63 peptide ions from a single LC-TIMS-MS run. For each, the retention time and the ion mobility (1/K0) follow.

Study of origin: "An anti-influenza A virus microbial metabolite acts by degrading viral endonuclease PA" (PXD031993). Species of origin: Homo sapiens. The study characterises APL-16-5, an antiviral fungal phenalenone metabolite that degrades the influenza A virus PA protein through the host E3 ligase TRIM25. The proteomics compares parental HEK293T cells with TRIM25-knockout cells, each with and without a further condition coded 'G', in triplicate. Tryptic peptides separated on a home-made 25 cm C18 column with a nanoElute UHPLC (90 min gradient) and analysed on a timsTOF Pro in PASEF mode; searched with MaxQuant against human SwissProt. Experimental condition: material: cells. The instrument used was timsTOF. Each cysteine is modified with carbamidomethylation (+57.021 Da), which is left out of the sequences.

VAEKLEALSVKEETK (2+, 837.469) RT 24.0 min; 1/K0 = 1.159
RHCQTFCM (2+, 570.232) RT 15.8 min; 1/K0 = 0.875
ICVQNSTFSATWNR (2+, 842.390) RT 46.7 min; 1/K0 = 1.082
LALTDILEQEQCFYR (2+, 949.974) RT 81.8 min; 1/K0 = 1.141
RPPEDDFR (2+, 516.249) RT 11.4 min; 1/K0 = 0.855
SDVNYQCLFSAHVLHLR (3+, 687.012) RT 62.1 min; 1/K0 = 0.962
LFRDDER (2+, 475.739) RT 9.6 min; 1/K0 = 0.847
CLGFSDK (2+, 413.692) RT 21.8 min; 1/K0 = 0.768
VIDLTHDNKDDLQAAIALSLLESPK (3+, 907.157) RT 80.2 min; 1/K0 = 1.182
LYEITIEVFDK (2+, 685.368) RT 73.7 min; 1/K0 = 0.975
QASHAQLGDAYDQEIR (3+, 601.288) RT 24.8 min; 1/K0 = 0.845
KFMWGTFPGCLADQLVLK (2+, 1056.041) RT 82.2 min; 1/K0 = 1.237
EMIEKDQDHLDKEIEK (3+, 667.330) RT 17.9 min; 1/K0 = 0.935
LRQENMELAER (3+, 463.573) RT 17.3 min; 1/K0 = 0.771
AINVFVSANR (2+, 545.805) RT 40.4 min; 1/K0 = 0.882
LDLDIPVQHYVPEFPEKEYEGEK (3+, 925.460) RT 68.2 min; 1/K0 = 1.007
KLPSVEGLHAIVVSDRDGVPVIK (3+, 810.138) RT 58.0 min; 1/K0 = 1.077
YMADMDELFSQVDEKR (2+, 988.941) RT 64.6 min; 1/K0 = 1.264
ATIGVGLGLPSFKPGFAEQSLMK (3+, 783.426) RT 77.9 min; 1/K0 = 0.967
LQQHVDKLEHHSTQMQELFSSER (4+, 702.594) RT 30.4 min; 1/K0 = 0.900
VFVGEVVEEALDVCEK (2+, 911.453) RT 81.3 min; 1/K0 = 1.144
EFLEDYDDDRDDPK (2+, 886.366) RT 32.3 min; 1/K0 = 1.111
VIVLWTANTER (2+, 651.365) RT 55.6 min; 1/K0 = 0.970
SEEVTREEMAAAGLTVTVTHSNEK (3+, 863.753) RT 43.7 min; 1/K0 = 1.127
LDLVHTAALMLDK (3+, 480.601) RT 76.1 min; 1/K0 = 0.795
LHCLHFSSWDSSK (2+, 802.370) RT 31.6 min; 1/K0 = 1.067
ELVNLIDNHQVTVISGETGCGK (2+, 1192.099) RT 57.0 min; 1/K0 = 1.288
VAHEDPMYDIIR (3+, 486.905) RT 44.5 min; 1/K0 = 0.789
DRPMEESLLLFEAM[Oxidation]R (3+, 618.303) RT 67.0 min; 1/K0 = 0.927
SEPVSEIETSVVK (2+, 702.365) RT 42.1 min; 1/K0 = 0.982
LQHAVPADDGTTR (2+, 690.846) RT 9.2 min; 1/K0 = 0.971
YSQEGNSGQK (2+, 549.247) RT 6.3 min; 1/K0 = 0.875
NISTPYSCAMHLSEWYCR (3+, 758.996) RT 62.6 min; 1/K0 = 0.934
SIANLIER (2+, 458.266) RT 41.7 min; 1/K0 = 0.821
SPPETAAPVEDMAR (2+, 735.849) RT 31.0 min; 1/K0 = 0.994
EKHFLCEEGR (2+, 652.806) RT 9.7 min; 1/K0 = 0.947
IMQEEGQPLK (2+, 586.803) RT 19.1 min; 1/K0 = 0.879
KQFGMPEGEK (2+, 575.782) RT 14.1 min; 1/K0 = 0.905
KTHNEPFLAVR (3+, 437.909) RT 24.7 min; 1/K0 = 0.821
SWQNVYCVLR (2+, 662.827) RT 57.6 min; 1/K0 = 0.950
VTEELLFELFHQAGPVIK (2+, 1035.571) RT 84.4 min; 1/K0 = 1.296
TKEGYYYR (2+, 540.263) RT 10.0 min; 1/K0 = 0.883
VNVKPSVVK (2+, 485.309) RT 11.9 min; 1/K0 = 0.907
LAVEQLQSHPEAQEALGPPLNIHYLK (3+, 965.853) RT 60.5 min; 1/K0 = 1.120
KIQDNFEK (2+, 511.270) RT 10.7 min; 1/K0 = 0.865
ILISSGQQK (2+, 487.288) RT 36.3 min; 1/K0 = 0.858
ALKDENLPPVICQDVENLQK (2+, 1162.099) RT 59.8 min; 1/K0 = 1.289
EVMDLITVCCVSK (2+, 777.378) RT 59.7 min; 1/K0 = 1.028
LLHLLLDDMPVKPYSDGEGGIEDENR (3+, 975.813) RT 68.6 min; 1/K0 = 1.029
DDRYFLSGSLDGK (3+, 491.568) RT 45.2 min; 1/K0 = 0.774
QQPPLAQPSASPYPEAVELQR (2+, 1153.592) RT 52.2 min; 1/K0 = 1.252
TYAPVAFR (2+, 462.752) RT 35.0 min; 1/K0 = 0.832
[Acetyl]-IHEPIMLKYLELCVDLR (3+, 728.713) RT 75.9 min; 1/K0 = 0.902
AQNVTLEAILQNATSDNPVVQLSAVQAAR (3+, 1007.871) RT 88.4 min; 1/K0 = 1.092
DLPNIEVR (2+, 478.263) RT 41.7 min; 1/K0 = 0.835
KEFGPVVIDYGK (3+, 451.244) RT 42.6 min; 1/K0 = 0.777
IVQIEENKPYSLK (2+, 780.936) RT 31.8 min; 1/K0 = 1.069
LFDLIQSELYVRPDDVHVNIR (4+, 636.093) RT 76.1 min; 1/K0 = 0.927
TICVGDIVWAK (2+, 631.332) RT 63.8 min; 1/K0 = 0.946
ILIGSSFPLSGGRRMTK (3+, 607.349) RT 44.1 min; 1/K0 = 0.897
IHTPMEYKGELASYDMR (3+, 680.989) RT 40.8 min; 1/K0 = 0.955
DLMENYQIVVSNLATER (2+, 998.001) RT 81.6 min; 1/K0 = 1.185
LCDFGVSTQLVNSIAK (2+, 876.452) RT 70.0 min; 1/K0 = 1.132